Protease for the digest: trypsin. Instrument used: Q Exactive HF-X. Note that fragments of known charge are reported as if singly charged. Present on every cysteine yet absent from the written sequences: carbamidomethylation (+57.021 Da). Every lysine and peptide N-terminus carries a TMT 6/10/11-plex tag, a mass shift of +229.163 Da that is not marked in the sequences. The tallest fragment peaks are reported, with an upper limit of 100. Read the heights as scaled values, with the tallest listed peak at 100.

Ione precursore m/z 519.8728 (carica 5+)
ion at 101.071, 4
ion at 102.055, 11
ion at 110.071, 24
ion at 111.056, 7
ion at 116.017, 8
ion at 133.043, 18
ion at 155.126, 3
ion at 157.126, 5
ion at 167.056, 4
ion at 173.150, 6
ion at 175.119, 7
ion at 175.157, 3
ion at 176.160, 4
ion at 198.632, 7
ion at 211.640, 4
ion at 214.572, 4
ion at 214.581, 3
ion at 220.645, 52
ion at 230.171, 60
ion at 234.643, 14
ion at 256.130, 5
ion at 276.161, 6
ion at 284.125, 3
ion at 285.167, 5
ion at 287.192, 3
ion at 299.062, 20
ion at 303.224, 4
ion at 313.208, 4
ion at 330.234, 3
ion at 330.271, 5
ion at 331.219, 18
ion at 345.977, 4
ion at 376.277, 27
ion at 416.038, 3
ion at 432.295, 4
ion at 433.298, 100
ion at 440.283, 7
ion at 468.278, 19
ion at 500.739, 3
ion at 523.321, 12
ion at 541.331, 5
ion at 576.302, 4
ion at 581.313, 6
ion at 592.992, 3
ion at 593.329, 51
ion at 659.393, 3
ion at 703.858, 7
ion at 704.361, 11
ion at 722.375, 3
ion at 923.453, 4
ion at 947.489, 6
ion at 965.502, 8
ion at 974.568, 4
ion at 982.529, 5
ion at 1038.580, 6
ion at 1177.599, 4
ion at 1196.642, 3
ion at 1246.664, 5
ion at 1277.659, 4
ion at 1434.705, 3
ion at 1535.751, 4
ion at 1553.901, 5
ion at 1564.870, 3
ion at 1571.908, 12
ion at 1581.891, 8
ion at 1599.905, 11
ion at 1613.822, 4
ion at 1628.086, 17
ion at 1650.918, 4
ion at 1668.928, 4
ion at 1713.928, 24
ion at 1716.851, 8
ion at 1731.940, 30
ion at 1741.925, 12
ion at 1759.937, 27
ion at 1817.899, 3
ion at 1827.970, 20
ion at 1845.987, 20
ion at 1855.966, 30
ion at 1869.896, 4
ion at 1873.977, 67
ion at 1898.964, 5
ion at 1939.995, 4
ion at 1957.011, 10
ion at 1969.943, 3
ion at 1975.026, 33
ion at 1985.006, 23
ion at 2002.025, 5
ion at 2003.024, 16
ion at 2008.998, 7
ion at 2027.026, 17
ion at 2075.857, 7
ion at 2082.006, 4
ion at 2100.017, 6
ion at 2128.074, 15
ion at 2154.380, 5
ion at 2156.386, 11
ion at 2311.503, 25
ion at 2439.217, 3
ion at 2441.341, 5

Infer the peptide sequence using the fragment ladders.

Precursor (5+) at m/z 519.8728: neutral mass 2594.328 Da.

We read the y series from the C-terminus, starting from water plus a proton (19.018):
y1 376.277: +357.259 = K(+229.16)
y2 433.298: +57.021 = G
y3 593.329: +160.031 = C(+57.02)
y4 722.375: +129.046 = E
y? 1613.822: +891.447 = a gap (residues unknown)
y? 1898.964: +285.142 = a gap that may be E + R, or V + W (this step gives no order)
y? 2027.026: +128.062 = Q
y? 2128.074: +101.048 = T
Delta (MH+ - last y): 467.26 = a gap that may be H + T, after taking off the terminal +229.16 (this step gives no order)

In the b series, reading runs from the N-terminus and begins at a proton (1.007):
b1 331.219: +330.212 = T with the terminal +229.16
b2 468.278: +137.059 = H
b? 982.529: +514.251 = a gap (residues unknown)
b? 1599.905: +617.376 = a gap (residues unknown)
b? 1759.937: +160.032 = C(+57.02)
b? 1873.977: +114.040 = N
b? 2003.024: +129.047 = E
MH+ less water exceeds the last b ion by 574.30, corresponding to a gap (residues unknown)

That gives THTQ[285.142 Da][617.376 Da]CNECGK; these steps do not settle the rest.

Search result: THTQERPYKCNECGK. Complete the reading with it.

ER weighs 285.144, for the gap of 285.142.
PYK(+229.16) weighs 617.374, for the gap of 617.376.
Total: 2594.330 Da calculated, 2594.328 Da from the precursor.

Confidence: 0.99
Fragment ions:
imm Q	101.071
imm E	102.055
imm H	110.071
imm C(cam)	133.043
tag ion	230.171
b2²⁺	234.643
b3-H2O²⁺	276.161
b3²⁺	285.167
a1	303.224
b1	331.219
y1	376.277
y2	433.298
a2	440.283
b2	468.278
a3	541.331
y3-NH3	576.302
y3	593.329
y4-H2O	704.361
y4	722.375
b6-NH3	965.502
b6	982.529
a9	1571.908
b9-H2O	1581.891
b9	1599.905
y9	1613.822
a10	1731.940
b10-H2O	1741.925
b10	1759.937
a11	1845.987
b11-H2O	1855.966
b11	1873.977
y11	1898.964
a12	1975.026
b12-H2O	1985.006
b12	2003.024
y12-H2O	2008.998
y12	2027.026
y13	2128.074